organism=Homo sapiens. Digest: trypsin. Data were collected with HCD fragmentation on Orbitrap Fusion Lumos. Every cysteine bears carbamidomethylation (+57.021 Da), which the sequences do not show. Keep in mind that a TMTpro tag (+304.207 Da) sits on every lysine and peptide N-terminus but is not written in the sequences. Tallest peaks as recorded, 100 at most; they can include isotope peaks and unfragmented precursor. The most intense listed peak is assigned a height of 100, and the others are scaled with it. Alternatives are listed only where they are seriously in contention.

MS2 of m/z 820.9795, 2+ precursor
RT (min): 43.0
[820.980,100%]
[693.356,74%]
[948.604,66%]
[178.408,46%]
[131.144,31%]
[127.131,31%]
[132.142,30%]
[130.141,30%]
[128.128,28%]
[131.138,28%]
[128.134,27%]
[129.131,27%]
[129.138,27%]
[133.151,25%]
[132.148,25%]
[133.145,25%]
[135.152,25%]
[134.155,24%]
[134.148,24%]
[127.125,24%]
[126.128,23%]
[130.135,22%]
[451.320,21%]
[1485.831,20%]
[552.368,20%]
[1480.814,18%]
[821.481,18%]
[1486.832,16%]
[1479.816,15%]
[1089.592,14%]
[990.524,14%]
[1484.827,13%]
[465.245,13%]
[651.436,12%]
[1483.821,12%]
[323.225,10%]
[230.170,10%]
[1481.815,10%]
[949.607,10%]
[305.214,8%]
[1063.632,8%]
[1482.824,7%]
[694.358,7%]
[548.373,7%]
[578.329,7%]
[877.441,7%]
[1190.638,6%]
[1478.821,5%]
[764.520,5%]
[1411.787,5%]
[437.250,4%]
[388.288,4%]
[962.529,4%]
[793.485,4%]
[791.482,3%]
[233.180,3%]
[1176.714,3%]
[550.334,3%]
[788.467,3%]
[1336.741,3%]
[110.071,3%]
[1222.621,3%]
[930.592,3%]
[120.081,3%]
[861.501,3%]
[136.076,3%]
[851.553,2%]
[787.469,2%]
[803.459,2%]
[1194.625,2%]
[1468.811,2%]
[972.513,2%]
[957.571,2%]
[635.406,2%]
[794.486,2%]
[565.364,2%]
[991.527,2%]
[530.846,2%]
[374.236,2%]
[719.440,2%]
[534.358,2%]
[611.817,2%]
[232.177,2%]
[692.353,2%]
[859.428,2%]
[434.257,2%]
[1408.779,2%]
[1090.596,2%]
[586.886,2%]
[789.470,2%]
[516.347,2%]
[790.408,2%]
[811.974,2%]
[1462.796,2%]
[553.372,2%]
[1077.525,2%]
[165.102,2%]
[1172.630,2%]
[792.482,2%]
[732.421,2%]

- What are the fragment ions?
  * 820.980 = precursor^2
* 693.356 = b3
* 948.604 = y6
* 131.144 = reporter
* 127.131 = reporter
* 132.142 = reporter
* 130.141 = reporter
* 128.128 = reporter
* 131.138 = reporter
* 128.134 = reporter
* 129.131 = reporter
* 129.138 = reporter
* 133.151 = reporter
* 132.148 = reporter
* 133.145 = reporter
* 135.152 = reporter
* 134.155 = reporter
* 134.148 = reporter
* 127.125 = reporter
* 126.128 = reporter
* 130.135 = reporter
* 451.320 = y1
* 552.368 = y2
* 821.481 = precursor^2 M+1
* 1089.592 = b7
* 990.524 = b6
* 465.245 = b1
* 651.436 = y3
* 949.607 = y6 M+1
* 305.214 = whole tag
* 1063.632 = y7
* 694.358 = b3 M+1
* 578.329 = b2
* 877.441 = b5
* 1190.638 = b8
* 764.520 = y4
* 437.250 = a1
* 962.529 = a6
* 1176.714 = y8
* 550.334 = a2
* 930.592 = y6-H2O
* 851.553 = y5
* 972.513 = b6-H2O
* 991.527 = b6 M+1
* 534.358 = y2-H2O
* 859.428 = b5-H2O
* 1090.596 = b7 M+1
* 790.408 = b4
* 811.974 = precursor-H2O^2
* 553.372 = y2 M+1
* 1172.630 = b8-H2O

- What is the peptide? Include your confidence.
  CLDPSLVTK (prob. 99%)

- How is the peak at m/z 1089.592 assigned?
  The annotation at m/z 1089.592 is b7, which stands for the first 7 residues (CLDPSLV), charge 1+.

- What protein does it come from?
  Signal recognition particle subunit SRP68 (SRP68, Q9UHB9), residues 562 to 570.

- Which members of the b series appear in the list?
  b1, b2, b3, b4, b5, b6, b7 and b8.

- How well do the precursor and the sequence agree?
  The calculated m/z comes out at 820.9805, for an error of -1.2 ppm.